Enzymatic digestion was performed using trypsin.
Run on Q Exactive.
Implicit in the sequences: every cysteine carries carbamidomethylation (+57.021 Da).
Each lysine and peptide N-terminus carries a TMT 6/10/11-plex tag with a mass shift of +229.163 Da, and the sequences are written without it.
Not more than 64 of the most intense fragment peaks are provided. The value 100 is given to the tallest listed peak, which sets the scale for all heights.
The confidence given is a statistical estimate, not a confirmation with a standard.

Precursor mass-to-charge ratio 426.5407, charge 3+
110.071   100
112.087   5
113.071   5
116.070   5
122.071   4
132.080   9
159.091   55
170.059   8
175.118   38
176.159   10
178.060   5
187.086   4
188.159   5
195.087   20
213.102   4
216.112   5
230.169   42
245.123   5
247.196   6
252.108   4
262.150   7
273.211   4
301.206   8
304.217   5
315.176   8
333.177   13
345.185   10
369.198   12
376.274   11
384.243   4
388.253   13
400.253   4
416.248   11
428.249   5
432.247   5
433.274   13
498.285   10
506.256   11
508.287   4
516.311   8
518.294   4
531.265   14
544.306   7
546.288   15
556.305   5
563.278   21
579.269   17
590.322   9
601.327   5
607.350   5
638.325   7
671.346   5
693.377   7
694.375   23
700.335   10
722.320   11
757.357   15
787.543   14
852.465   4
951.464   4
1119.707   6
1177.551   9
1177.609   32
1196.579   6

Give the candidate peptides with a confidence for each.
AMNHWM[+15.9949]SR
Estimated probability: 0.90

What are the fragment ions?
y(1) +R = 175.118 | y(2) +S = 262.150 | b(1) +A = 301.206 | b(2) +M = 432.247 | b(3) +N = 546.288 | y(2)-NH3 = 245.123 | y(3)-CH4SO = 345.185 | y(4)-CH4SO = 531.265 | a(1) = 273.211 | a(3) = 518.294 | immonium H = 110.071 | immonium R-NH3 = 112.087 | immonium W = 159.091 | whole tag = 230.169

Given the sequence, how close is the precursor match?
Theory gives m/z 426.5409; the error is then -0.4 ppm.

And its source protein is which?
Nematocyst expressed protein 6 (K7Z9Q9), residues 86 to 93; the same sequence is also encoded elsewhere (other genes: 1).